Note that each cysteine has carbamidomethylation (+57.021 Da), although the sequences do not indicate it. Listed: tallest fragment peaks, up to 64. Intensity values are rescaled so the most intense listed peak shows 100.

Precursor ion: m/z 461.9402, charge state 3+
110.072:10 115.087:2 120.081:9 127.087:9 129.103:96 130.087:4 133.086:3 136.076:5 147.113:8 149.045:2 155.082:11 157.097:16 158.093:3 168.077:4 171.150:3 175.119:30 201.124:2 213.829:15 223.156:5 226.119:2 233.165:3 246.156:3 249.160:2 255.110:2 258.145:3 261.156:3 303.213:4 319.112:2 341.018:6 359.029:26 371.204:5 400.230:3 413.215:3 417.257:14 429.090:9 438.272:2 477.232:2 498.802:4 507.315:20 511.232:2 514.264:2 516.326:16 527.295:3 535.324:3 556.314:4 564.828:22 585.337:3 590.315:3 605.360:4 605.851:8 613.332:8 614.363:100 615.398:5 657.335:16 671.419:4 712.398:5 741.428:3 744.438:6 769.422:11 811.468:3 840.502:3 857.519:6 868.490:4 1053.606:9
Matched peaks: 129.103: a2; 157.097: b2; 158.093: y1-17; 175.119: y1; 303.213: y2; 371.204: int VDR; 400.230: y3-17; 417.257: y3; 498.802: y8-17^2; 507.315: y8^2; 514.264: int DRLE; 516.326: y4; 527.295: b5; 556.314: y9-17^2; 564.828: y9^2; 605.851: y10-17^2; 614.363: y10^2; 615.398: y5; 741.428: a7; 744.438: y6; 769.422: b7; 840.502: y7-17; 857.519: y7; 868.490: b8
Putative peptide: GVVDRLEVVNKR - firm, 99%
Modified residues: none
Precursor error: -0.5 ppm
Matched intensity: 64%
Bonds covered: 10 of 11

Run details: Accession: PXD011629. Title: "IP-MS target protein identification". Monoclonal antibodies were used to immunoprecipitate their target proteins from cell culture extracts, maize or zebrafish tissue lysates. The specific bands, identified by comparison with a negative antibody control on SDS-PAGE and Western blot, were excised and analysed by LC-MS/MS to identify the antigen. Conditions of this sample: material: SDS-PAGE gel band of immunoprecipitate; treatment: immunoprecipitation with monoclonal antibody; extract: antibody pull-down, in-gel digest. The proteins had been digested by trypsin. Which fragmentation method? HCD.